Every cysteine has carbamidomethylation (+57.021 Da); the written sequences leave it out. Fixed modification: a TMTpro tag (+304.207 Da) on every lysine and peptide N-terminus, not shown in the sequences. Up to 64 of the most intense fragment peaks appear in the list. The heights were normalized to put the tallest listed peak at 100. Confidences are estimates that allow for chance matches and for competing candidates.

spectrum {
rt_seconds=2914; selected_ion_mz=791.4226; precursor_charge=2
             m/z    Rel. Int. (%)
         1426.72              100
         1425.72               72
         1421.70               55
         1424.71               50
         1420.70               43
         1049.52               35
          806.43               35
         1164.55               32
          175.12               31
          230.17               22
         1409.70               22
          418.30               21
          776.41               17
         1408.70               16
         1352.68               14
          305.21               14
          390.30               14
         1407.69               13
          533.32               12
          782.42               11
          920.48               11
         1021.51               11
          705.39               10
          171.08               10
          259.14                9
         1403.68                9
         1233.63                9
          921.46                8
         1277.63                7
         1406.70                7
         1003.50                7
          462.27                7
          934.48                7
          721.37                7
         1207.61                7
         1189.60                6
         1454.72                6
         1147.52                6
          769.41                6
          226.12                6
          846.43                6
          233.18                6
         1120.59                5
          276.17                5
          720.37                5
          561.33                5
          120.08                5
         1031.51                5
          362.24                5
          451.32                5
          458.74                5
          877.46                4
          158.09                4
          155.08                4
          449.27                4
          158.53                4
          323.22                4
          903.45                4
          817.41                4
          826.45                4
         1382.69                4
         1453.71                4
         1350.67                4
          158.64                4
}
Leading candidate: IN[Deamidated]ENTGSVSVTR
Certainty: 0.99
Mods: deamidation on N2; Elemental formula: C59[13C]7H113N17[15N]2O25; Precursor mass error: -1.5 ppm; Bonds covered: 11 of 11; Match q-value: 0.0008; Protein's organism: Homo sapiens; Measured neutral mass: 1580.831 Da
Peak annotations: y1-NH3 158.09, y1 175.12, y2-NH3 259.14, y2 276.17, whole tag 305.21, a1 390.30, b1 418.30, y4 462.27, b2 533.32, y5 561.33, y7 705.39, b4 776.41, p-H2O++ 782.42, y8 806.43, b5 877.46, y9-NH3 903.45, y9 920.48, b6 934.48, b7-H2O 1003.50, b7 1021.51, y10-H2O 1031.51, y10 1049.52, y11-NH3 1147.52, y11 1164.55, b9-H2O 1189.60, b9 1207.61

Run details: organism=Homo sapiens. Digestion protease: trypsin. The instrument was Orbitrap Exploris 480, and the fragmentation method was HCD.